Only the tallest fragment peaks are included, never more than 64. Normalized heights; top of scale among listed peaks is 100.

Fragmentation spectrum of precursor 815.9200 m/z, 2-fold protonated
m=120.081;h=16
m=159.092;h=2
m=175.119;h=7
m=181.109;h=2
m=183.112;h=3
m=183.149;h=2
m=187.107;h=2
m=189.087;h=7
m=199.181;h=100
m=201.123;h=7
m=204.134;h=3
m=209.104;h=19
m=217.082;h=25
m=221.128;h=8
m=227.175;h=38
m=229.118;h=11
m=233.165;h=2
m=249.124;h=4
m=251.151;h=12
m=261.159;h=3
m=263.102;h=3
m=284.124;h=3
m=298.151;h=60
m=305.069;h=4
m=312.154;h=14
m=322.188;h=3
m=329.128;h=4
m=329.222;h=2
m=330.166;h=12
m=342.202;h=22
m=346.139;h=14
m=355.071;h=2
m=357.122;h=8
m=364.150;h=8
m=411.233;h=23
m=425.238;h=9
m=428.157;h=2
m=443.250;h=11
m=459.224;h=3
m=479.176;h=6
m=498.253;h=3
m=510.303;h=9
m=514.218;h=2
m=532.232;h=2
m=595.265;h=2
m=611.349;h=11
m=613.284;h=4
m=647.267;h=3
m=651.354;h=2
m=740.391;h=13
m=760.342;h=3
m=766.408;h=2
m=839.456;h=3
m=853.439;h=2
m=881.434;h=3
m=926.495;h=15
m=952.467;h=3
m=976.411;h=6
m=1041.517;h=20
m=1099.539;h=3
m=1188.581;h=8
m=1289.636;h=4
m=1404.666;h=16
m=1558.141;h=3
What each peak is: 298.151 [y3 +HAA], 411.233 [y4 +I], 510.303 [y5 +V], 611.349 [y6 +T], 740.391 [y7 +E], 839.456 [y8 +V], 926.495 [y9 +S], 1041.517 [y10 +D], 1188.581 [y11 +F], 1289.636 [y12 +T], 1404.666 [y13 +D], 227.175 [b2 +IL], 342.202 [b3 +D], 443.250 [b4 +T], 425.238 [b4-H2O], 199.181 [a2], 181.109 [internal-HA-CO], 183.112 [internal-TV-H2O], 187.107 [internal-SV], 189.087 [internal-DT-CO], 201.123 [internal-TV], 209.104 [internal-HA], 217.082 [internal-DT], 221.128 [internal-TF-CO], 229.118 [internal-LD], 249.124 [internal-TF], 251.151 [internal-IH], 263.102 [internal-FD], 312.154 [internal-LDT-H2O], 322.188 [internal-IHA], 330.166 [internal-LDT], 346.139 [internal-DTF-H2O], 364.150 [internal-DTF], 479.176 [internal-DTFD], 120.081 [immonium F]
Sequence: ILDTFDSVETVIHAA - near certain
Chemical formula: C73H115N17O25
Explained intensity: 85%
Bond coverage: 11 of 14
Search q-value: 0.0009
Residues the ladder does not order: H13-A15

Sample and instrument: Sample organism: Verticillium dahliae JR2. The study examines how the transcription factor Vta3 of the tomato wilt fungus Verticillium dahliae controls virulence genes and the regulator Mtf1. For proteomics, GFP-Trap pull-downs from the wild type, a free-GFP strain and a Vta3-GFP strain tested whether Mtf1 co-purifies with Vta3. Conditions of this sample: strain: JR2; material: mycelium; medium: potato dextrose medium; time: 5 days growth; extract: GFP-Trap pull-down eluate. Digestion: trypsin. Which instrument? Q Exactive HF. Processing: isotope clusters collapsed and converted to charge 1; other peaks left as measured.